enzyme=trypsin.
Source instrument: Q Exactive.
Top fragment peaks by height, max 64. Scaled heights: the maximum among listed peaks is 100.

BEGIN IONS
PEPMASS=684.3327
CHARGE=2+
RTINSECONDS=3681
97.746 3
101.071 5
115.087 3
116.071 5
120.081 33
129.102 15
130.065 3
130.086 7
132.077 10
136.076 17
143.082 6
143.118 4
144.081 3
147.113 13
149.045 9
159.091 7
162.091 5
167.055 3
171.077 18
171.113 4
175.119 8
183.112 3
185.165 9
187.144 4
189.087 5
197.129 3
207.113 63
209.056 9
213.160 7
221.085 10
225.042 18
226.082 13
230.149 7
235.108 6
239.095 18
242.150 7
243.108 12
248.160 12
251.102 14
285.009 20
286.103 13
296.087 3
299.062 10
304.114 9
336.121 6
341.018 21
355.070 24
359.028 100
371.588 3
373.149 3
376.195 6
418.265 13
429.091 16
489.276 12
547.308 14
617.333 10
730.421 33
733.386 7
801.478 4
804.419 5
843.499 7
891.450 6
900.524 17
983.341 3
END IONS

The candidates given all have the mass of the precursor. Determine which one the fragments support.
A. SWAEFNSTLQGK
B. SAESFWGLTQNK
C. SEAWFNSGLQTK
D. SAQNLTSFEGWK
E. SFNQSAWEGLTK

Option E. Matched b and y ion counts: 1 for A, 1 for B, 2 for C, 1 for D and 8 for E.

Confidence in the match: 0.99
Ions assigned:
101.071 → Q immonium
120.081 → F immonium
129.102 → y1-H2O
130.086 → y1-NH3
147.113 → y1
159.091 → W immonium
207.113 → a2
230.149 → y2-H2O
235.108 → b2
248.160 → y2
373.149 → internal WEG
418.265 → y4
547.308 → y5
733.386 → y6
804.419 → y7
891.450 → y8